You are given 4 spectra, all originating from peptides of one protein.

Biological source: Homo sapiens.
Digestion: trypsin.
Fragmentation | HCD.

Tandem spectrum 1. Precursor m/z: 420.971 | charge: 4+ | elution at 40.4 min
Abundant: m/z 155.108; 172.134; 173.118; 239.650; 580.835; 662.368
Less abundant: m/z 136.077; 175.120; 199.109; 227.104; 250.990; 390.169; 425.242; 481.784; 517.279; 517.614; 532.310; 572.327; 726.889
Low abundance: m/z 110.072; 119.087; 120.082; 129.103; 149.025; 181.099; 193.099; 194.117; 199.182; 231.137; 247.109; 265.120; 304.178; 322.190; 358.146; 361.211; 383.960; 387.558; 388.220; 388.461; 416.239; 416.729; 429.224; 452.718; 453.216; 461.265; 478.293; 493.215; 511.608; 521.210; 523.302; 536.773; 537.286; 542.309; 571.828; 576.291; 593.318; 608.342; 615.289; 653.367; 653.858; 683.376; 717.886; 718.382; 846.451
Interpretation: MPEYPTLQKDFRR
Confidence: 0.99
Close rivals: none in contention
Ions assigned: 120.08 (imm. F), 136.08 (imm. Y), 175.12 (y1), 181.10 (int PT-H2O), 199.11 (int PT), 227.10 (int PE), 231.14 (y3-NH3^2), 239.65 (y3^2), 304.18 (int FR), 358.15 (b3), 361.21 (y5^2), 387.56 (y9^3), 390.17 (int PEY), 416.24 (y6-H2O^2), 416.73 (y6-NH3^2), 425.24 (y6^2), 461.27 (y3-NH3), 478.29 (y3), 481.78 (y7^2), 493.22 (a4), 517.28 (y12^3), 517.61 (y12^3 isotope), 521.21 (b4), 523.30 (y8-H2O^2), 532.31 (y8^2), 571.83 (y9-H2O^2), 572.33 (y9-NH3^2), 576.29 (y4-NH3), 580.84 (y9^2), 593.32 (y4), 653.37 (y10-H2O^2), 653.86 (y10-NH3^2), 662.37 (y10^2), 683.38 (int PTLQKD), 717.89 (y11-H2O^2), 718.38 (y11-NH3^2), 726.89 (y11^2)

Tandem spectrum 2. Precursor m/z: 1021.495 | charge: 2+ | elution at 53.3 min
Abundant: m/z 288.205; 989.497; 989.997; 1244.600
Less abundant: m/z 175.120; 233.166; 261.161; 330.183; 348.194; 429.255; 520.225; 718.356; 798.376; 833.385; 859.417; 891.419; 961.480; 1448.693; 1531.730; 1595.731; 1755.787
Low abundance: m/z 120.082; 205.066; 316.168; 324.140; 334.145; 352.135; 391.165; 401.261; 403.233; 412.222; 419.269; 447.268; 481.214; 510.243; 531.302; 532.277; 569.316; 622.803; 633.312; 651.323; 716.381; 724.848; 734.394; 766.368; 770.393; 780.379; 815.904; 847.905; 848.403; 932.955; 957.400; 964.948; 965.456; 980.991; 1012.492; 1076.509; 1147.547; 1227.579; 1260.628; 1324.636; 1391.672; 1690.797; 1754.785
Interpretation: IFSVM[Oxidation]GFPADKDWEDIR
Confidence: 0.99
Close rivals: none in contention
Ions assigned: 120.08 (imm. F), 175.12 (y1), 205.07 (int M[Oxidation]G), 233.17 (a2), 261.16 (b2), 288.21 (y2), 316.17 (int FPA), 330.18 (b3-H2O), 334.15 (int SVM[Oxidation]), 348.19 (b3), 352.14 (int M[Oxidation]GF), 391.17 (int SVM[Oxidation]G), 403.23 (y3), 412.22 (int PADK), 419.27 (a4), 429.26 (b4-H2O), 447.27 (b4), 481.21 (int FSVM[Oxidation]), 532.28 (y4), 622.80 (y10^2), 633.31 (b6-H2O), 651.32 (b6), 718.36 (y5), 724.85 (y12^2), 734.39 (b7-CH4SO), 780.38 (b7-H2O), 815.90 (y14-CH4SO^2), 833.39 (y6), 847.91 (y14^2), 848.40 (y14^2 isotope), 859.42 (y15-CH4SO^2), 891.42 (y15^2), 932.96 (y16-CH4SO^2), 961.48 (y7), 964.95 (y16^2), 965.46 (y16^2 isotope), 989.50 (p-CH4SO^2), 990.00 (p-CH4SO^2 isotope), 1012.49 (p-H2O^2), 1076.51 (y8), 1147.55 (y9), 1227.58 (y10-NH3), 1244.60 (y10), 1260.63 (b12-CH4SO), 1324.64 (b12), 1391.67 (y11), 1448.69 (y12), 1531.73 (y13-CH4SO), 1595.73 (y13), 1690.80 (b15-CH4SO), 1754.79 (b15), 1755.79 (b15 isotope)

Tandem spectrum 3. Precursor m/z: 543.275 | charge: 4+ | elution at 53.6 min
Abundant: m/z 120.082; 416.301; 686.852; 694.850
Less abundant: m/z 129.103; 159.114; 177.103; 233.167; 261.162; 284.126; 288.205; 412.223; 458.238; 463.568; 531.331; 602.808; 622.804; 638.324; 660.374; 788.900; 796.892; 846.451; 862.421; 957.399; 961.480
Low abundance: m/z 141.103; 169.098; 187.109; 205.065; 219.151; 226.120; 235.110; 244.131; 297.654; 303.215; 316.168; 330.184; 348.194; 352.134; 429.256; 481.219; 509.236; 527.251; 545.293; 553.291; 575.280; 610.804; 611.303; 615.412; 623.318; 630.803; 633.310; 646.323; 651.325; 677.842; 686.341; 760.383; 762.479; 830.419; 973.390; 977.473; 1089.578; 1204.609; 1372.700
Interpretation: IFSVM[Oxidation]GFPADKDWEDIRK
Confidence: 0.99
Close rivals: none in contention
Ions assigned: 120.08 (imm. F), 129.10 (y1-H2O), 141.10 (int PA-CO), 159.11 (int SV-CO), 169.10 (int PA), 187.11 (int SV), 205.07 (int M[Oxidation]G), 233.17 (a2), 235.11 (int FS), 244.13 (int DK), 261.16 (b2), 284.13 (int PAD), 303.22 (y2), 316.17 (int FPA), 330.18 (b3-H2O), 348.19 (b3), 352.13 (int M[Oxidation]GF), 412.22 (int PADK), 416.30 (y3), 429.26 (b4-H2O), 458.24 (y11^3), 481.22 (int FSVM[Oxidation]), 527.25 (int PADKD), 531.33 (y4), 545.29 (y8^2), 575.28 (y14^3), 602.81 (y9^2), 633.31 (b6-H2O), 638.32 (y10^2), 651.33 (b6), 660.37 (y5), 677.84 (y11-H2O^2), 686.34 (y17^3), 686.85 (y11^2), 760.38 (y12^2), 788.90 (y13^2), 830.42 (y14-CH4SO^2), 846.45 (y6), 862.42 (y14^2), 961.48 (y7), 1089.58 (y8), 1204.61 (y9), 1372.70 (y11)

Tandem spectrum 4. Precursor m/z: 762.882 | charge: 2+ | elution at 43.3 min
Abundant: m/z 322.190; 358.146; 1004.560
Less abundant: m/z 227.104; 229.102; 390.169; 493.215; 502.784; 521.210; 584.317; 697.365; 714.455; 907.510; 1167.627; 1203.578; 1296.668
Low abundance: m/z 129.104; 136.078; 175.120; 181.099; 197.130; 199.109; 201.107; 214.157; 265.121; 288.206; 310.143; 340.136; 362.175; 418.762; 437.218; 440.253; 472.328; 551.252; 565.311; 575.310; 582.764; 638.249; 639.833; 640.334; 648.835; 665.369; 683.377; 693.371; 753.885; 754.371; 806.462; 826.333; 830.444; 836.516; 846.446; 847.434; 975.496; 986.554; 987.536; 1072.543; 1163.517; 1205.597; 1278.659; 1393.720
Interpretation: MPEYPTLQKDFR
Confidence: 0.99
Close rivals: none in contention
Ions assigned: 136.08 (imm. Y), 175.12 (y1), 181.10 (int PT-H2O), 199.11 (int PT), 201.11 (a2), 227.10 (int PE), 229.10 (b2), 322.19 (y2), 340.14 (b3-H2O), 358.15 (b3), 362.18 (int YPT), 390.17 (int PEY), 437.22 (y3), 440.25 (int PTLQ), 493.22 (a4), 502.78 (y8^2), 521.21 (b4), 565.31 (y4), 575.31 (y9-H2O^2), 584.32 (y9^2), 639.83 (y10-H2O^2), 640.33 (y10-H2O^2 isotope), 648.84 (y10^2), 683.38 (int PTLQKD), 693.37 (y5), 697.37 (y11^2), 753.89 (p-H2O^2), 754.37 (p-NH3^2), 806.46 (y6), 907.51 (y7), 986.55 (y8-H2O), 987.54 (y8-NH3), 1004.56 (y8), 1167.63 (y9), 1203.58 (b10), 1278.66 (y10-H2O), 1296.67 (y10), 1393.72 (y11)

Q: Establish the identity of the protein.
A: Cyclin-dependent kinase 19 (CDK19, Q9BWU1).

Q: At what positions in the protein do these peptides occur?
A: IFSVMGFPADKDWEDIR (255-271), IFSVMGFPADKDWEDIRK (255-272), MPEYPTLQKDFR (273-284), MPEYPTLQKDFRR (273-285).

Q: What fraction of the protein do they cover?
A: 31/502 residues (6%).